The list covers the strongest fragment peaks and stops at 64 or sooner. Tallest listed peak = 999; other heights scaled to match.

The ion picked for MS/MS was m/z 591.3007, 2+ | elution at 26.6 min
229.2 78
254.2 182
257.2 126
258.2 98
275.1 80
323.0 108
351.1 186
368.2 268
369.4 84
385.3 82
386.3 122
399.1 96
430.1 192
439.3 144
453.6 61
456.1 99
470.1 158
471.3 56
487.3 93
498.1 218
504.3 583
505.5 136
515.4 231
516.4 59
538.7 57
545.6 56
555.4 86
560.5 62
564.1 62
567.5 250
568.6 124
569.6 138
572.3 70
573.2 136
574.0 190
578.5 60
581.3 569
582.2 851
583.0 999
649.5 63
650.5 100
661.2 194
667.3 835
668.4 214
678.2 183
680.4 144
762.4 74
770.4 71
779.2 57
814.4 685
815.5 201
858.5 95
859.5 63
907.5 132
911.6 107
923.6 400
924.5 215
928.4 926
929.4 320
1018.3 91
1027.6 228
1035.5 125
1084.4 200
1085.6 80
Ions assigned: 254.2 b3+; 257.2 y2-H2O+; 275.1 y2+; 351.1 b4-NH3+; 368.2 b4+; 369.4 b4+ isotope; 385.3 y3-H2O+; 487.3 y4-NH3+ or a5+; 504.3 y4+; 505.5 y4+ isotope; 515.4 b5+; 516.4 b5+ isotope; 582.2 precursor-H2O++; 649.5 y5-H2O+; 667.3 y5+; 668.4 y5+ isotope; 678.2 b6+; 762.4 b7-NH3+; 779.2 b7+; 814.4 y6+; 815.5 y6+ isotope; 907.5 b8+; 928.4 y7+; 929.4 y7+ isotope; 1027.6 y8+; 1035.5 b9+; 1084.4 y9+; 1085.6 y9+ isotope
Leading candidate: PGVNFYTQQK, probability 99%
Molecular formula: C54H80N14O16; Error: -0.7 ppm; Intensity explained: 56%; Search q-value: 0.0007; Neutral mass: 1180.587 Da; Order not fixed by the main ion series: none

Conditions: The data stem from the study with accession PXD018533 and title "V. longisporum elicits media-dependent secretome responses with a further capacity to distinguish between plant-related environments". The material is from Verticillium longisporum. Conditions of this sample: strain: Vl43; material: culture supernatant (exoproteome); medium: simulated xylem medium; time: 4 days in test medium after 4 days pre-culture. The proteins underwent trypsin digestion. Acquisition details: instrument LTQ Orbitrap Velos, fragmentation CID. Low-resolution MS/MS; allow 0.5 m/z on fragment masses.